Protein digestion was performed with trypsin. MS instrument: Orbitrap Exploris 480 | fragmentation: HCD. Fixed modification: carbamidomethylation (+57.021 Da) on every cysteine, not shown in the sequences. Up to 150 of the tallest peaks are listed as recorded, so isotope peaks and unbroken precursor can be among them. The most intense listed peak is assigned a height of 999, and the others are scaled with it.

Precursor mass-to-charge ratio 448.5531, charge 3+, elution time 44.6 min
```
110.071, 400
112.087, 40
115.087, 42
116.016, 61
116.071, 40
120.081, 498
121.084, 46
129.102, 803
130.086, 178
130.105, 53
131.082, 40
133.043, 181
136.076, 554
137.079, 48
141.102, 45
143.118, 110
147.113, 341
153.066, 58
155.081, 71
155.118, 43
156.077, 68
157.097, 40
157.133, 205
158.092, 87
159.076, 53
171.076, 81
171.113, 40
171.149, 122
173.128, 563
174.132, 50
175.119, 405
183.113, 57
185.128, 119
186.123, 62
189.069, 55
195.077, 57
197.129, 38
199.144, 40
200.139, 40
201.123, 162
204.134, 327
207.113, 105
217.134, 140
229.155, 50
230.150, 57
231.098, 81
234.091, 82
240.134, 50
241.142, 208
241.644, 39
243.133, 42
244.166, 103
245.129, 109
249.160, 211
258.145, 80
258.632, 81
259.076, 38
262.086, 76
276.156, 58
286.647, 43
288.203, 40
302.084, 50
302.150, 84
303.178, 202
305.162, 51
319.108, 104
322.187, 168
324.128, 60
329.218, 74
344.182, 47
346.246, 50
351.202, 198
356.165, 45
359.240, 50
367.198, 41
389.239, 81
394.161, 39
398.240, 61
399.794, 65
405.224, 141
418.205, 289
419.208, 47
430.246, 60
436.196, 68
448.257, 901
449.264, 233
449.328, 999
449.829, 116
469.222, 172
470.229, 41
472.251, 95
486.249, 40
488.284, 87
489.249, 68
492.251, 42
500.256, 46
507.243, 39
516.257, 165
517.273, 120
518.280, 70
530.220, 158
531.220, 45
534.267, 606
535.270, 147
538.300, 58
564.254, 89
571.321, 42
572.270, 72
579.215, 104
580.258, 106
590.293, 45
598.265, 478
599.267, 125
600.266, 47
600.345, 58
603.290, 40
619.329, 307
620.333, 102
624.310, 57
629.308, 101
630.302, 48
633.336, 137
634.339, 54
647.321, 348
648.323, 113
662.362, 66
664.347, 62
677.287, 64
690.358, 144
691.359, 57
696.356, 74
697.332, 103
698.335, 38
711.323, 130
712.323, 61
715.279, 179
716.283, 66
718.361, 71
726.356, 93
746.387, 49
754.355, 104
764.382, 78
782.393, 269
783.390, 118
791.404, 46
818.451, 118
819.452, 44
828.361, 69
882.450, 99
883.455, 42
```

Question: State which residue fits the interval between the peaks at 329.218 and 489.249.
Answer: A gap of 160.031 fits cysteine (C) with carbamidomethylation, residue mass 160.031.

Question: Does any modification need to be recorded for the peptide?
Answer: Yes. Modification entry: oxidation on M9.

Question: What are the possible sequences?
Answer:
1) KTVCTGVEM[Oxidation]FR | 99%

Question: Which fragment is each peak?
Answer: 534.267 y4-CH4SO, 120.081 immonium F, 598.265 y4, 175.119 y1, 647.321 b6, 133.043 immonium C(cam), 469.222 y3, 322.187 y2, 535.270 y4-CH4SO iso1, 690.358 y6-CH4SO, 405.224 y3-CH4SO, 633.336 y5-CH4SO, 599.267 y4 iso1, 648.323 b6 iso1, 245.129 b4²⁺, 580.258 y4-H2O, 319.108 int CTG, 754.355 y6, 697.332 y5, 629.308 b6-H2O, 158.092 y1-NH3, 258.145 int TGV, 329.218 b3, 489.249 b4, 230.150 b2, 691.359 y6-CH4SO iso1, 634.339 y5-CH4SO iso1, 305.162 y2-NH3, 240.134 int TGV-H2O, 746.387 b7, 600.266 y4 iso2, 791.404 y7-CH4SO, 121.084 immonium F iso1, 590.293 b5, 286.647 b5-H2O²⁺, 470.229 y3 iso1, 112.087 immonium R-NH3, 698.335 y5 iso1

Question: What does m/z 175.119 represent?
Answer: m/z 175.119 = y1; the last residue (R), charge 1+.